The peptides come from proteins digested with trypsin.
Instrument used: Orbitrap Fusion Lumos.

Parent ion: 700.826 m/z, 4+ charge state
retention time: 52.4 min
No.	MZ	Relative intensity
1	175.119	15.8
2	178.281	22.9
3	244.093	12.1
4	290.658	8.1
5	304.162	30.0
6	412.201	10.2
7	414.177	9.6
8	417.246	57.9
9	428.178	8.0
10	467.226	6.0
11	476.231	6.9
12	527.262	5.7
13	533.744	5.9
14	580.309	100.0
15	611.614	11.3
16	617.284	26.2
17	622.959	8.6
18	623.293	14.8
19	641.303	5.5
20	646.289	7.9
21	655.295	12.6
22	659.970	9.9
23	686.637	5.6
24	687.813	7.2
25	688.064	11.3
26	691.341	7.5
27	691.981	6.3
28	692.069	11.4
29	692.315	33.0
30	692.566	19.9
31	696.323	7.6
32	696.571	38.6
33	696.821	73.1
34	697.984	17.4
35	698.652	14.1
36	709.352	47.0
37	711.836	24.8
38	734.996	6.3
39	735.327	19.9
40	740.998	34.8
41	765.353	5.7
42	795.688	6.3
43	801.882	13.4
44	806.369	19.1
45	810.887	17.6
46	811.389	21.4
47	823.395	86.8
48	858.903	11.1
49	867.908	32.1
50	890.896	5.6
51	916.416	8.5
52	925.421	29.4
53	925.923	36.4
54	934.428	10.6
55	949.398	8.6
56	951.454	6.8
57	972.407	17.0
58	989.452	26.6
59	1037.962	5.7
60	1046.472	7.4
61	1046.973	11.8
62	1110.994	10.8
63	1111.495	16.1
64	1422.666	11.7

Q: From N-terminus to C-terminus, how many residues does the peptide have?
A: A total of 23 residues.

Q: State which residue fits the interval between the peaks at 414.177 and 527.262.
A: The gap equals 113.085 and corresponds to leucine or isoleucine (L/I), which has a residue mass of 113.084.

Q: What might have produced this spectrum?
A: EFHLNSEDISHLPTNDQNEYIER, high, 99%

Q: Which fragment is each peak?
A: y1 = 175.12, internal-DQ = 244.09, y4 2+ = 290.66, y2 = 304.16, y6 2+ = 412.20, b3 = 414.18, y3 = 417.25, internal-PTND = 428.18, y7-H2O 2+ = 467.23, y7 2+ = 476.23, b4 = 527.26, y8 2+ = 533.74, y4 = 580.31, b16 3+ = 617.28, b5-H2O = 623.29, b5 = 641.30, b11-H2O 2+ = 646.29, b11 2+ = 655.30, b17 3+ = 659.97, y5-H2O = 691.34, precursor-H2O 4+ = 696.32, precursor-NH3 4+ = 696.57, precursor-NH3 4+ isotope = 696.82, b18 3+ = 697.98, y5 = 709.35, b12 2+ = 711.84, b19 3+ = 741.00, b14-H2O 2+ = 801.88, y6-NH3 = 806.37, b14 2+ = 810.89, b14 2+ isotope = 811.39, y6 = 823.40, b15-H2O 2+ = 858.90, b15 2+ = 867.91, b16-H2O 2+ = 916.42, b16 2+ = 925.42, b16 2+ isotope = 925.92, y7-NH3 = 934.43, y7 = 951.45, b8 = 972.41, b17 2+ = 989.45, b18-NH3 2+ = 1037.96, b18 2+ = 1046.47, b18 2+ isotope = 1046.97, b19 2+ = 1110.99, b19 2+ isotope = 1111.50, b12 = 1422.67

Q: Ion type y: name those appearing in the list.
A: y1, y2, y3, y4, y5, y6, y7 and y8.